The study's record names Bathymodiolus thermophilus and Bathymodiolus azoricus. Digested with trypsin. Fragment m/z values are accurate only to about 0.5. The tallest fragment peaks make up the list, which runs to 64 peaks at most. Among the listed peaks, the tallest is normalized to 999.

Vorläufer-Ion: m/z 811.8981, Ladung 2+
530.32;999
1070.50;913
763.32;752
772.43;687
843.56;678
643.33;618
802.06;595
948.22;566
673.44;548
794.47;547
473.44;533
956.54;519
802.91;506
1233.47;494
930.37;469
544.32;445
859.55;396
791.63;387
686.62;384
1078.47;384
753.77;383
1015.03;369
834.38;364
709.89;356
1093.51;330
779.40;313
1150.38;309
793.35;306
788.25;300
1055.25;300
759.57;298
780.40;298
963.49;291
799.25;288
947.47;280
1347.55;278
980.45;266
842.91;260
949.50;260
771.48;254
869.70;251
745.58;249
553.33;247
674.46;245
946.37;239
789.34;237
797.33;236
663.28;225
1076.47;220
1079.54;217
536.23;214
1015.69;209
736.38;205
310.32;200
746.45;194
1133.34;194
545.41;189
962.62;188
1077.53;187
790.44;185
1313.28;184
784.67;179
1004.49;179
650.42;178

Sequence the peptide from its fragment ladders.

For precursor m/z 811.8981 and charge 2+: neutral mass 1621.782 Da.

y ladder, read from the C-terminal end, beginning with water plus a proton (19.018):
y2 310.32: +291.30 = perhaps K/Q + Y (order unknown)
y3 473.44: +163.12 = Y
y4 530.32: +56.88 = G
y5 643.33: +113.01 = L/I
y6 772.43: +129.10 = E
y7 843.56: +71.13 = A
y8 956.54: +112.98 = L/I
y9 1070.50: +113.96 = N
y10 1233.47: +162.97 = Y
y11 1347.55: +114.08 = N
Going from the last y ion to the whole peptide (MH+): 275.24 = perhaps F + K/Q, or K/Q + M(+15.99) (order unknown)

From the N-terminus, the b series, with one proton (1.007) as its origin:
b 553.33: +552.32 = an open gap
b 780.40: +227.07 = perhaps A + R, or K/Q + V, or L/I + N (order unknown)
b 980.45: +200.05 = perhaps A + E, or C + P, or L/I + S, or T + V (order unknown)
b 1093.51: +113.06 = L/I

From these steps alone: [275.24 Da]NYNLAELGY[291.30 Da]. L stands for leucine or isoleucine, which have the same mass.

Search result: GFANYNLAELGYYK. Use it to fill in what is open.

The gap of 275.24 is GFA, calculated 275.127.
The gap of 291.30 is YK, calculated 291.158.
Calculated mass 1621.778 Da; observed 1621.782 Da.

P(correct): 0.99
Ions assigned: [(310.32, "y2"), (473.44, "y3"), (530.32, "y4"), (536.23, "b5-17"), (553.33, "b5"), (643.33, "y5"), (650.42, "b6-17"), (709.89, "y12(2+)"), (772.43, "y6"), (780.40, "b7"), (843.56, "y7"), (956.54, "y8"), (963.49, "b9-17"), (980.45, "b9"), (1070.50, "y9"), (1076.47, "b10-17"), (1077.53, "b10-17 13C"), (1093.51, "b10"), (1233.47, "y10"), (1347.55, "y11")]